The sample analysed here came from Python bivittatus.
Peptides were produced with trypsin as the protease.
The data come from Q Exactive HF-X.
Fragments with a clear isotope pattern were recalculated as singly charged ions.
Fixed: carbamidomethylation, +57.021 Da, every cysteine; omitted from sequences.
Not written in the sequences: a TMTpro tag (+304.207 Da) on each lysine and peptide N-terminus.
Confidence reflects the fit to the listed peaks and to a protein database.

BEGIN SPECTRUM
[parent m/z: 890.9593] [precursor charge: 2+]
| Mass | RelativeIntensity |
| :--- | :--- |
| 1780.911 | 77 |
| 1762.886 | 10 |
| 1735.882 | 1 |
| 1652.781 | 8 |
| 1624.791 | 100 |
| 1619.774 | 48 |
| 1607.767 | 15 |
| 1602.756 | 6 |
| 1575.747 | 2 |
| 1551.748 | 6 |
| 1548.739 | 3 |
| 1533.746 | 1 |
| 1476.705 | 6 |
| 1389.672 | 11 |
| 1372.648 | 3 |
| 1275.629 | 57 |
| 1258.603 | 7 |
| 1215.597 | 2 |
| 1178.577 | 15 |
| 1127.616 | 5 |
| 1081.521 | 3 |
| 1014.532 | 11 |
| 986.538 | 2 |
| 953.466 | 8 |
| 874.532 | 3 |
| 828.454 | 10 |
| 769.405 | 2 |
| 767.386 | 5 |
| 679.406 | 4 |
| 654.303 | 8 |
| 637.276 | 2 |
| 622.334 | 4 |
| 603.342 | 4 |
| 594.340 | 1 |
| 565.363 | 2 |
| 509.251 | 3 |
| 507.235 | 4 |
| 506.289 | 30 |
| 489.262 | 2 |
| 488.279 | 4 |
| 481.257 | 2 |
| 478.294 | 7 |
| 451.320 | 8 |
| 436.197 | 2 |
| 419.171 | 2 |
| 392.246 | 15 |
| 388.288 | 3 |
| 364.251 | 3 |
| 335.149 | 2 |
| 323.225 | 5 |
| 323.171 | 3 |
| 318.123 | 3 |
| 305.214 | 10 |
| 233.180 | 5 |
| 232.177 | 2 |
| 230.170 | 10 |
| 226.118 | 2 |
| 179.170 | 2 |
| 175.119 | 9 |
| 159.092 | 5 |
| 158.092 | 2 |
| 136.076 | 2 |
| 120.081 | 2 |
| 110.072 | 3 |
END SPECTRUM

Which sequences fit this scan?
  SNPPQWIFATCR (0.99)

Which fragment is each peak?
175.119 y1+
335.149 y2+
436.197 y3+
507.235 y4+
654.303 y5+
767.386 y6+
953.466 y7+
1081.521 y8+
1178.577 y9+
1275.629 y10+
1389.672 y11+
392.246 b1+
506.289 b2+
603.342 b3+
828.454 b5+
1014.532 b6+
1127.616 b7+
158.092 y1-NH3+
318.123 y2-NH3+
419.171 y3-NH3+
637.276 y5-NH3+
1258.603 y10-NH3+
1372.648 y11-NH3+
488.279 b2-H2O+
489.262 b2-NH3+
364.251 a1+
478.294 a2+
986.538 a6+
1780.911 precursor+
226.118 internal PQ
323.171 internal PPQ
509.251 internal PPQW
622.334 internal PPQWI
769.405 internal PPQWIF
120.081 F immonium
159.092 W immonium
305.214 cleaved tag

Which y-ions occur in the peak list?
y1, y2, y3, y4, y5, y6, y7, y8, y9, y10 and y11.

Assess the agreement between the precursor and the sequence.
The calculated value is m/z 890.9598, and the resulting error is -0.6 ppm.

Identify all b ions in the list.
b1, b2, b3, b5, b6 and b7.